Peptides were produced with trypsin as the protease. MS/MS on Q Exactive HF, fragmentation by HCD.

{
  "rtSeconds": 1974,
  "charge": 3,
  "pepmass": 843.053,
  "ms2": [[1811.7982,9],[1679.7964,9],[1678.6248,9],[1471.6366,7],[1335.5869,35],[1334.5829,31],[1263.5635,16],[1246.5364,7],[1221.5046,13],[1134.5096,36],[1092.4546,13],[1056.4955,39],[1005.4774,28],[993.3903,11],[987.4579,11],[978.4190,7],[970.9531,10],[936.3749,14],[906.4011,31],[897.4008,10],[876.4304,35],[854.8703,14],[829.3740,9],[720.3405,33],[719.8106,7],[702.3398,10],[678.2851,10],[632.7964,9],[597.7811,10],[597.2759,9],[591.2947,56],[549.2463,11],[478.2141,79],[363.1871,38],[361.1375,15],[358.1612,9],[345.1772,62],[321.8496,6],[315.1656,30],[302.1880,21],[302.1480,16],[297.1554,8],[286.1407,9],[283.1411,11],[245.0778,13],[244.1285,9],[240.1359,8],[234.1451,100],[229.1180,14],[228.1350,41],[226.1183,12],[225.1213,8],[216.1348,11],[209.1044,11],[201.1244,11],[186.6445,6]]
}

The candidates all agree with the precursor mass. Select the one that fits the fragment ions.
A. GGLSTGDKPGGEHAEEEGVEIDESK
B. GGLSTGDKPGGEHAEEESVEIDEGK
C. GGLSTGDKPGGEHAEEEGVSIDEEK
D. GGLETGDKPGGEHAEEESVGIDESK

A

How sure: 0.99
What each peak is: 201.1244 int. LS | 209.1044 int. HA | 216.1348 y2-H2O+ | 228.1350 b3+ | 229.1180 int. VE | 234.1451 y2+ | 244.1285 int. DK | 245.0778 int. DE | 286.1407 int. EGV | 297.1554 b4-H2O+ | 315.1656 b4+ | 345.1772 y3-H2O+ | 358.1612 int. EID | 361.1375 int. STGD | 363.1871 y3+ | 478.2141 y4+ | 591.2947 y5+ | 597.2759 b13++ | 597.7811 b13++ isotope | 632.7964 b14++ | 702.3398 y6-H2O+ | 720.3405 y6+ | 829.3740 y15++ | 854.8703 b18++ | 876.4304 y8+ | 897.4008 y17-H2O++ | 906.4011 y17++ | 987.4579 y9-H2O+ | 1005.4774 y9+ | 1056.4955 b12+ | 1134.5096 y10+ | 1246.5364 y11-NH3+ | 1263.5635 y11+ | 1334.5829 y12+ | 1335.5869 y12+ isotope | 1471.6366 y13+ | 1811.7982 y17+